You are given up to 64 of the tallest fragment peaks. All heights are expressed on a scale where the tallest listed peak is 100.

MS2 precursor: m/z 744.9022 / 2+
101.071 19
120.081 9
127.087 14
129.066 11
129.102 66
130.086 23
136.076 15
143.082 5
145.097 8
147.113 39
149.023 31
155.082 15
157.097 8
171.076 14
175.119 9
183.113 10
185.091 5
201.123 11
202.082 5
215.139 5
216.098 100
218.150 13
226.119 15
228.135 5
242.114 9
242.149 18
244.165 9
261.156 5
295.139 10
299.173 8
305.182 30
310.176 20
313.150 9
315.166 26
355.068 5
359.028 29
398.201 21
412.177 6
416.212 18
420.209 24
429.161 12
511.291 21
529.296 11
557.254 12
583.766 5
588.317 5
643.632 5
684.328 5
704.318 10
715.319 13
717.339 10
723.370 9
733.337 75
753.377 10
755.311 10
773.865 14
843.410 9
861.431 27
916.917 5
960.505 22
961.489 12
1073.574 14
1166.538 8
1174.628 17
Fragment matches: y1-H2O at 129.102, y1-NH3 at 130.086, y1 at 147.113, y2-NH3 at 201.123, int. TL at 215.139, b2 at 216.098, y2 at 218.150, y3 at 305.182, b3 at 315.166, b4-H2O at 398.201, b4 at 416.212, y4 at 420.209, int. PTDN[Deamidated] at 429.161, b5-H2O at 511.291, b5 at 529.296, y7-H2O at 715.319, y7 at 733.337, y8 at 861.431, y9 at 960.505, y10 at 1073.574, y11 at 1174.628
What it could be:
1. TNVTLVKPTDN[Deamidated]SAK (0.99)
Chemical formula: C63H109N17O24
Monoisotopic mass: 1487.7831 Da
Precursor mass error: +4.5 ppm
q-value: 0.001
Order taken from the database: T1-N2, P8-D10

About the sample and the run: Taxon: Drosophila melanogaster. Sample conditions: strain: w1118; material: ovary; genotype: wild type (control); time: 3-5 days old; treatment: Nxf3 immunoprecipitation; extract: anti-Nxf3 immunoprecipitate, on-bead trypsin digest. Enzyme: trypsin. Instrument: Q Exactive HF; fragmentation: HCD.